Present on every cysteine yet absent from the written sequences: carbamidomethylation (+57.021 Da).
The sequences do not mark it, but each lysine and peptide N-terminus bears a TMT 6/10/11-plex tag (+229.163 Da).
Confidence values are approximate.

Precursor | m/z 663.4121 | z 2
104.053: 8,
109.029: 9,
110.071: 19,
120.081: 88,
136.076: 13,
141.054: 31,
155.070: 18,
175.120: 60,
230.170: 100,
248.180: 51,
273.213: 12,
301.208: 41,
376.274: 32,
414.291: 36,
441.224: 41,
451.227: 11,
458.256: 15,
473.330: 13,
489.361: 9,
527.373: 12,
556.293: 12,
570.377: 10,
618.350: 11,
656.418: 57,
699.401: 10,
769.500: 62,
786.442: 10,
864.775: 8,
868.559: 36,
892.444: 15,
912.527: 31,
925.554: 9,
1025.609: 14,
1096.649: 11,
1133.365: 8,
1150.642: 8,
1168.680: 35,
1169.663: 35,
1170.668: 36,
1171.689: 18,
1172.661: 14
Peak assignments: y1 175.120 | y3 458.256 | y7 912.527 | y8 1025.609 | b1 301.208 | b2 414.291 | b3 527.373 | b4 656.418 | b5 769.500 | b6 868.559 | y3-17 441.224 | a1 273.213 | cleaved tag 230.170
Candidate: ALLELVPWR - 99%
Monoisotopic mass: 1324.8070 Da
Neutral mass: 1324.810 Da
Order not fixed by the main ion series: P7-W8

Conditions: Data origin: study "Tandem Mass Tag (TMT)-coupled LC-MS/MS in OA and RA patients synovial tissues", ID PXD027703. The sample under study is from Homo sapiens. Experimental condition: run type: fraction series; material: synovial tissue; mixed groups: rheumatoid arthritis pools and osteoarthritis pools; extract: high pH reversed-phase peptide fraction. Peptides were produced with trypsin as the protease. Note that the data were acquired on Q Exactive with HCD fragmentation.